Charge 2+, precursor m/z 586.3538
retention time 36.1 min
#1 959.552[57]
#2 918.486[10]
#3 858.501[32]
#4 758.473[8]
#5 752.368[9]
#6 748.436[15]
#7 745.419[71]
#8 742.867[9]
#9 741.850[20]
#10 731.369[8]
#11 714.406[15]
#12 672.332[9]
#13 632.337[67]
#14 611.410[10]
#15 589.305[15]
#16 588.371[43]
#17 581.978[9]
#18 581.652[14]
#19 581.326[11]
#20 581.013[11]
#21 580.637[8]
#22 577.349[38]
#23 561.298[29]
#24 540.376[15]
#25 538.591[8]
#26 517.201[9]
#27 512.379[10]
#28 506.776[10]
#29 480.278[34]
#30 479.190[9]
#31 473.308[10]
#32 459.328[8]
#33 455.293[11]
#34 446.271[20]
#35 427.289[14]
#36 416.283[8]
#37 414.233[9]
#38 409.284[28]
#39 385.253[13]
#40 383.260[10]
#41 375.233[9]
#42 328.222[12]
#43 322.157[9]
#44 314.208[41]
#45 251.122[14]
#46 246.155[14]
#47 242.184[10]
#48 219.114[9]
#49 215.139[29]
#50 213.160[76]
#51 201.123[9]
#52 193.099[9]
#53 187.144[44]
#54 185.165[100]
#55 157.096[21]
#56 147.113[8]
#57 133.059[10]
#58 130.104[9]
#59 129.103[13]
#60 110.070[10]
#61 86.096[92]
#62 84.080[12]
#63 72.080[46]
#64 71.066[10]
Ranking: {"LVTILADSAIR": "firm"}
Calculated monoisotopic mass: 1170.6972 Da
Mass error: -3.6 ppm
Share of listed intensity explained: 64%
Bonds covered: 6 of 10
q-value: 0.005
Protein: ATP synthase epsilon chain (atpC, G4SWX0)
Residues: 74-84
Cleavage: one end was not made by the enzyme
Matched peaks: 185.165 -> a2, 86.096 -> immonium L/I, 213.160 -> b2, 745.419 -> y7, 632.337 -> y6, 959.552 -> y9, 72.080 -> immonium V, 187.144 -> int TI-CO, 314.208 -> b3, 577.349 -> precursor-H2O++, 480.278 -> y9++, 858.501 -> y8, 561.298 -> y5, 215.139 -> int TI, 409.284 -> b4-H2O, 446.271 -> y4, 540.376 -> b5, 427.289 -> b4, 328.222 -> int TIL, 611.410 -> b6, 512.379 -> a5, 201.123 -> int VT

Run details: Organism of origin: Methylotuvimicrobium alcaliphilum 20Z. Recorded for this sample: material: cells; medium: Pi medium with methane. The proteins underwent trypsin digestion. The instrument used was 6550 iFunnel Q-TOF LC/MS.